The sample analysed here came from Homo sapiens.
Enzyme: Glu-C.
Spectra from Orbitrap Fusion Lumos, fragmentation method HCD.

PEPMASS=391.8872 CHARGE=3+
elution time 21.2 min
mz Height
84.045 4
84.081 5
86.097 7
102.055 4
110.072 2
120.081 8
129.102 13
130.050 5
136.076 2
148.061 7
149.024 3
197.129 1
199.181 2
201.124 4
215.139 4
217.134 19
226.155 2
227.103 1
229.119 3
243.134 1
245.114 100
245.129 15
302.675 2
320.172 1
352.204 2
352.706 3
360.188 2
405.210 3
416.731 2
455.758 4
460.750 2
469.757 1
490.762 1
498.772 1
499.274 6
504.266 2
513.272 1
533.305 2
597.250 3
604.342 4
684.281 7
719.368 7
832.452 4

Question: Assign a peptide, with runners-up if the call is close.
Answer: VEILDAKTRE
How sure: confident, 99%
Also possible: n/a

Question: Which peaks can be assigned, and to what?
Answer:
84.045  immonium E-H2O
84.081  immonium K-NH3
86.097  immonium L/I
102.055  immonium E
130.050  y1-H2O
148.061  y1
201.124  a2
229.119  b2
302.675  y5^2+
360.188  y6^2+
405.210  y3
416.731  y7^2+
533.305  y4
604.342  y5
719.368  y6
832.452  y7

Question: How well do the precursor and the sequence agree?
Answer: The m/z calculates to 391.8873, so the error is -0.3 ppm.